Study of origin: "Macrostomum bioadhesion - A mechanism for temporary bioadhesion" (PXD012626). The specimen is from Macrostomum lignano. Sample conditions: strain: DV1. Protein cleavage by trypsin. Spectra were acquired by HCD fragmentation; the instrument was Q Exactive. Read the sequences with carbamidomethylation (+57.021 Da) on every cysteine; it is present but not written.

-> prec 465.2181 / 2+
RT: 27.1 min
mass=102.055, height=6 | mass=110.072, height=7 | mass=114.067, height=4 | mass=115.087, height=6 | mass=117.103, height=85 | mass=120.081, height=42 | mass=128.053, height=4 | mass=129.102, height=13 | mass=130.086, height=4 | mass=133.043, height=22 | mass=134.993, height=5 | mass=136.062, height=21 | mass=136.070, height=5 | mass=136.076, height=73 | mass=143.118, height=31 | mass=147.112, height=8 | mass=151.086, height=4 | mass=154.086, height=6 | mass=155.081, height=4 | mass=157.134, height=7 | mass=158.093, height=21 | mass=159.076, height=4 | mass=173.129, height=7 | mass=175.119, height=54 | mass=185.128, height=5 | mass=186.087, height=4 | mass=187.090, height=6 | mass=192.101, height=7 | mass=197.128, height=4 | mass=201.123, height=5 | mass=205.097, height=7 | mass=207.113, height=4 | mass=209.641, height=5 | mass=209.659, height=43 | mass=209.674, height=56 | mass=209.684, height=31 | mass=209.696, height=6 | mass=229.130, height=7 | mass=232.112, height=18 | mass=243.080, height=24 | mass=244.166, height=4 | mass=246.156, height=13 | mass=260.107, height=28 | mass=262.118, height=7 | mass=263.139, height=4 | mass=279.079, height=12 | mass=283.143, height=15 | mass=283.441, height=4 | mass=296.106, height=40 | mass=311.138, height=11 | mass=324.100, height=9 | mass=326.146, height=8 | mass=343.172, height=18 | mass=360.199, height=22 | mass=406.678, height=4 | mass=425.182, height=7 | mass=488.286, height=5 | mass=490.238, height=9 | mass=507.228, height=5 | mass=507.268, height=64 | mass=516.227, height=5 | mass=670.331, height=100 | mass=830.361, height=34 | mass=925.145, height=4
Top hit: VCYFNAR (99%)
Modifications: only the fixed ones; Precursor error: -0.9 ppm; Matched intensity: 56%; Cleavages seen: 6 of 6; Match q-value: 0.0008
Assigned peaks: y1 (175.119); y2 (246.156); y3 (360.199); y4 (507.268); y5 (670.331); y6 (830.361); b2 (260.107); y1-17 (158.093); y2-17 (229.130); y3-17 (343.172); y4-17 (490.238); a2 (232.112); NA internal (186.087); FN internal (262.118); YF-28 internal (283.143); CY-28 internal (296.106); YF internal (311.138); CY internal (324.100); YFN internal (425.182); F immonium (120.081); C(cam) immonium (133.043); Y immonium (136.076)